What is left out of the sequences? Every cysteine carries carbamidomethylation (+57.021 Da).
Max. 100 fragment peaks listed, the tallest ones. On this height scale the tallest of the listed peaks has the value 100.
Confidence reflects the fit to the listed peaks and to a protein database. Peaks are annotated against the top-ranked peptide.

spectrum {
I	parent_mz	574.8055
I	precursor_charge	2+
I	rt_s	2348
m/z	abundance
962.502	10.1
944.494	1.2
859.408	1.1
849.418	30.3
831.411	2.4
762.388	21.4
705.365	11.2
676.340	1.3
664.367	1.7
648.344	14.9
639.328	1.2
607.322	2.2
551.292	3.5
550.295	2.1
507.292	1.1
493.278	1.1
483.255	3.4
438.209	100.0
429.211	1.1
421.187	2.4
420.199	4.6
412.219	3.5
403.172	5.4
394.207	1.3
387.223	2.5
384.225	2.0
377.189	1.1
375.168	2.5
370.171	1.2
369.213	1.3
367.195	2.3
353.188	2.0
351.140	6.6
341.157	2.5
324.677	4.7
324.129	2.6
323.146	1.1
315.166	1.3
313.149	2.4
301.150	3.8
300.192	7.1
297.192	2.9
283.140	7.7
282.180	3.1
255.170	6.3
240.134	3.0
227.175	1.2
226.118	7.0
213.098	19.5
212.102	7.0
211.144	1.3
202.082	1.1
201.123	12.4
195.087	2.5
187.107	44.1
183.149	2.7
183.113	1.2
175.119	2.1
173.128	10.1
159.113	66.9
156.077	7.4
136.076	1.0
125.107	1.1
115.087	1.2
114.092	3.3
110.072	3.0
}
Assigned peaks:
* 156.08 = y1
* 213.10 = y2
* 341.16 = y3
* 438.21 = y4
* 551.29 = y5
* 648.34 = y6
* 324.68 = y6(2+)
* 705.37 = y7
* 353.19 = y7(2+)
* 762.39 = y8
* 849.42 = y9
* 962.50 = y10
* 187.11 = b2
* 300.19 = b3
* 387.22 = b4
* 195.09 = y2-H2O
* 323.15 = y3-H2O
* 324.13 = y3-NH3
* 420.20 = y4-H2O
* 421.19 = y4-NH3
* 831.41 = y9-H2O
* 944.49 = y10-H2O
* 282.18 = b3-H2O
* 369.21 = b4-H2O
* 483.26 = b6-H2O
* 159.11 = a2
* 173.13 = LS-CO internal
* 183.11 = LS-H2O internal
* 183.15 = PL-CO internal
* 201.12 = LS internal
* 202.08 = SGG internal
* 211.14 = PL internal
* 212.10 = GGP internal
* 226.12 = PQ internal
* 283.14 = PQG internal
* 315.17 = LSGG internal
* 493.28 = PLPQG internal
* 110.07 = imm. H
Top hit: SVLSGGPLPQGH (confident)
Chemical formula: C50H81N15O16 | Error: -1.8 ppm | Explained intensity: 87% | Bonds covered: 10 of 11 | From protein: Carbonic anhydrase-related protein (CA8, P35219) | Residues: 97-108 | Organism: Homo sapiens

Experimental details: The analysed material came from Homo sapiens. Fragmentation type: HCD.